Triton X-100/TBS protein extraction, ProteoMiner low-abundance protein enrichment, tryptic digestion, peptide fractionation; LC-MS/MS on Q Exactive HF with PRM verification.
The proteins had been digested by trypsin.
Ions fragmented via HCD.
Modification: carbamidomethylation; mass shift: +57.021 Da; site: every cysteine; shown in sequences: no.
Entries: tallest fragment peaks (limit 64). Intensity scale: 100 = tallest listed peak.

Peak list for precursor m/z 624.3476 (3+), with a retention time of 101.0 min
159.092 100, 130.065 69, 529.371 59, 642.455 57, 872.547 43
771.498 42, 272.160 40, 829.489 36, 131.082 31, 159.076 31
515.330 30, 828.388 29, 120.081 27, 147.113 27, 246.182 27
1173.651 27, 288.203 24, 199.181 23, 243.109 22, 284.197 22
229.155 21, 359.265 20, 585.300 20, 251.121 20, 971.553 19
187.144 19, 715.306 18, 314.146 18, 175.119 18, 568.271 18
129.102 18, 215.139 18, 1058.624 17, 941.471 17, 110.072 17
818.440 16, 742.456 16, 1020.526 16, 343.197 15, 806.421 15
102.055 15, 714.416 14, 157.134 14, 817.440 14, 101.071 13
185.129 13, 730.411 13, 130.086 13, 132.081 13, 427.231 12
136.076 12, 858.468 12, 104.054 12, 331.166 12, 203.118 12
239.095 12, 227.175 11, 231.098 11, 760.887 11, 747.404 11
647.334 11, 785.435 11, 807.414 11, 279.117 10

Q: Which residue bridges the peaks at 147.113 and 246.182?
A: The gap amounts to 99.069; the matching residue is valine (V) at residue mass 99.068.

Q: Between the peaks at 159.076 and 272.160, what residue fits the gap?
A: The difference is 113.084, which corresponds to leucine or isoleucine (L/I), residue mass 113.084.

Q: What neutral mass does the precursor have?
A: The neutral mass is 1870.021 Da, from (m/z − 1.00728) × 3.

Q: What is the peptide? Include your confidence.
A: SALANQIDWTEIGLIVK - near certain, 99%

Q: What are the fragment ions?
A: 101.071: imm(Q); 102.055: imm(E); 129.102: y1-H2O; 130.086: y1-NH3; 131.082: a2; 147.113: y1; 157.134: internal-AL-CO; 159.076: b2; 159.092: imm(W); 185.129: internal-AL; 199.181: internal-LI-CO; 227.175: internal-LI; 229.155: y2-NH3; 231.098: internal-TE; 243.109: internal-NQ; 246.182: y2; 272.160: b3; 284.197: internal-IGL; 314.146: internal-ANQ; 343.197: b4; 359.265: y3; 427.231: internal-LANQ; 529.371: y5; 568.271: b6-NH3; 585.300: b6; 642.455: y6; 771.498: y7; 872.547: y8; 1058.624: y9; 1173.651: y10

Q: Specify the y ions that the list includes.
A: y1, y2, y3, y5, y6, y7, y8, y9 and y10.

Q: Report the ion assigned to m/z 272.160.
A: The ion b3 accounts for m/z 272.160: the first 3 residues (SAL), charge 1+.

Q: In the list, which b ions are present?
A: b2, b3, b4 and b6.

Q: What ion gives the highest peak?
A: m/z 159.092 represents imm(W), namely the immonium ion of tryptophan.